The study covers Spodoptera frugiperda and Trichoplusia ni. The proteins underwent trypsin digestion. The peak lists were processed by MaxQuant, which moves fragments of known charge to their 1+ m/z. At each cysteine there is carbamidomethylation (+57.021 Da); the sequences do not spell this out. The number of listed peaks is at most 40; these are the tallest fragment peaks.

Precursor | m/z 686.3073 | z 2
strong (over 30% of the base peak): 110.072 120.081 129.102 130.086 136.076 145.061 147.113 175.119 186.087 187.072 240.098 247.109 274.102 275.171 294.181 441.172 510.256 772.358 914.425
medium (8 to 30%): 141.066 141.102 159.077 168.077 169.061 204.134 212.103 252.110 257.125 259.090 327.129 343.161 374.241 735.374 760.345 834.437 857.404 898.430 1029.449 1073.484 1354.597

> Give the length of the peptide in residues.
The peptide has 13 residues.

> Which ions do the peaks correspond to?
* 147.113 = y1 +K
* 204.134 = y2 +G
* 275.171 = y3 +A
* 374.241 = y4 +V
* 735.374 = y7 +DVM[Oxidation]
* 898.430 = y8 +Y
* 145.061 = b2 +SG
* 274.102 = b3 +E
* 129.102 = y1-H2O
* 130.086 = y1-NH3
* 834.437 = y8-CH4SO
* 136.076 = imm Y

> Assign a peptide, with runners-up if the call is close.
SGEEAYDVM[Oxidation]VAGK, probability 0.99

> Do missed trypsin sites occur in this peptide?
None present.

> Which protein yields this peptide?
Kinesin-like protein KIF20B isoform X1 (LOC118276358, A0A9R0EDD0, Spodoptera frugiperda), residues 292 to 304; the same sequence is also encoded elsewhere (other genes: 1).

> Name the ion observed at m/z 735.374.
m/z 735.374: y7, the last 7 residues (DVMVAGK), charge 1+.

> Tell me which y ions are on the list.
y1, y2, y3, y4, y7 and y8.